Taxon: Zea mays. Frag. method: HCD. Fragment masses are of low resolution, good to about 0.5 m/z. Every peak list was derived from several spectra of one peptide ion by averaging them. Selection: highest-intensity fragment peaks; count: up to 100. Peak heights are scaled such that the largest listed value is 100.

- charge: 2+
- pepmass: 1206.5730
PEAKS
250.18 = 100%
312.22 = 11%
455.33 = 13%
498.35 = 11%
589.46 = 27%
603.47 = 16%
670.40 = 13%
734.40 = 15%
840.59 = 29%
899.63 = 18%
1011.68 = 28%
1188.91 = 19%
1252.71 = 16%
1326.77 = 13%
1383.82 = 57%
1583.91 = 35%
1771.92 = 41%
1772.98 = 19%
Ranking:
* NYISYGMSLLEENGHDEISIK (prob. 0.90)
Formula: C105H162N26O37S
Calculated mass: 2411.1315 Da
Bonds covered: 4 of 20
Order not shown by the fragments: N1-Y5, G6-M7, S8-L9, L10-D16, E17-K21
Fragment ions: a2 at 250.18, y5 at 589.46, a6 at 670.40, b8-NH3 at 899.63, b9-H2O or y18^2+ at 1011.68, y11-H2O at 1252.71, y12 at 1383.82, y14 at 1583.91, y16 at 1771.92, y16 isotope at 1772.98